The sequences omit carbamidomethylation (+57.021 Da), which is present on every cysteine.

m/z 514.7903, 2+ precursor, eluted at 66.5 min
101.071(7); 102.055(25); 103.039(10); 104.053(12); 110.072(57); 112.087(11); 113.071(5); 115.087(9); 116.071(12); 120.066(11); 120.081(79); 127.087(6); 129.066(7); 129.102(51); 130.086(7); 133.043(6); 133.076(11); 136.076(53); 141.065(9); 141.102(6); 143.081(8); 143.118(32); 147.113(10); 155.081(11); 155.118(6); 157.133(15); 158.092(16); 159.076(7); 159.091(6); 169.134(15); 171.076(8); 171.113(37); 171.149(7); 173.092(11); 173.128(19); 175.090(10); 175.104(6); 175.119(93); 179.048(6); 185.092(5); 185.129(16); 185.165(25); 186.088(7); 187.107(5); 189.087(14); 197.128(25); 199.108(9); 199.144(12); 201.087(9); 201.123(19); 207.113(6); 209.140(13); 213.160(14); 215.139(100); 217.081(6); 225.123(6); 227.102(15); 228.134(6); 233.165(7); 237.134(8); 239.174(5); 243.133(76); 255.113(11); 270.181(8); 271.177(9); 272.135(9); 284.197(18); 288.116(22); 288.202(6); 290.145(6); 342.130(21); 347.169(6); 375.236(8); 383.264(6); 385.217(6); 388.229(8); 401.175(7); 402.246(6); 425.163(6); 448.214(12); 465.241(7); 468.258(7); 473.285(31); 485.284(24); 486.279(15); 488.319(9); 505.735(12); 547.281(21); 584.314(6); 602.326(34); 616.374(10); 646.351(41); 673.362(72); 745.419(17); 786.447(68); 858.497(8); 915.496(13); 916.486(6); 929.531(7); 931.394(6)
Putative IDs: {"LEIAEANLR": 0.99}
PTMs: none | Elemental formula: C44H77N13O15 | Calculated mass: 1027.5662 Da | Precursor error: -0.2 ppm | Intensity explained: 34% | Backbone bonds with an ion: 8 of 8 | Taxon: Arabidopsis thaliana | Neutral mass: 1027.566 Da | Termini: one end was not made by the enzyme
Peaks accounted for:
ion	m/z
y1	175.119
y2	288.202
y3	402.246
y4	473.285
y5	602.326
y6	673.362
y7	786.447
y8	915.496
b2	243.133
y1-NH3	158.092
y2-NH3	271.177
y3-NH3	385.217
y5-H2O	584.314
b2-H2O	225.123
a2	215.139
immonium E	102.055
immonium R-NH3	112.087

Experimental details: Taxon: Arabidopsis thaliana. The sample was digested using trypsin. Fragmentation was carried out by HCD, with Q Exactive Plus as the instrument.